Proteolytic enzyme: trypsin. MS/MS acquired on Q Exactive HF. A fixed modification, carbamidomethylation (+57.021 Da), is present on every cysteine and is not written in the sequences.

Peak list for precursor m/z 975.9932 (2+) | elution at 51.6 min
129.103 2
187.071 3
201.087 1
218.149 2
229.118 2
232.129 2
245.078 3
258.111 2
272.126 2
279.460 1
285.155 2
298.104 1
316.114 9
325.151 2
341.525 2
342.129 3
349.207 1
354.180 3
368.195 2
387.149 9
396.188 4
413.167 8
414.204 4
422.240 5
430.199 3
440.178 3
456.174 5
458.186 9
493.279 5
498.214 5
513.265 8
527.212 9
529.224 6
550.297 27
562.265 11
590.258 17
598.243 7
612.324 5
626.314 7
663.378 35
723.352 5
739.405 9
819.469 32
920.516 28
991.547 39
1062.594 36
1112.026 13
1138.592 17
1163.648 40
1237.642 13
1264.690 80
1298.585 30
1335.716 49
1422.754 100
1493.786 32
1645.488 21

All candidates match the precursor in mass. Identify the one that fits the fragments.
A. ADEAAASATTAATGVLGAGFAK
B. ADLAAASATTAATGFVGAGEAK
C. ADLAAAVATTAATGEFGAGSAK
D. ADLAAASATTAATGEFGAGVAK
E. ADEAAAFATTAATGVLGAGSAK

Choice A, ADEAAASATTAATGVLGAGFAK.

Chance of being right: 99%
Annotated peaks: 129.10 y1-H2O | 187.07 b2 | 201.09 internal EA | 218.15 y2 | 245.08 internal DE | 298.10 b3-H2O | 316.11 b3 | 387.15 b4 | 422.24 y4 | 440.18 b5-H2O | 458.19 b5 | 493.28 y5 | 529.22 b6 | 550.30 y6 | 598.24 b7-H2O | 663.38 y7 | 819.47 y9 | 920.52 y10 | 991.55 y11 | 1062.59 y12 | 1163.65 y13 | 1264.69 y14 | 1335.72 y15 | 1422.75 y16 | 1493.79 y17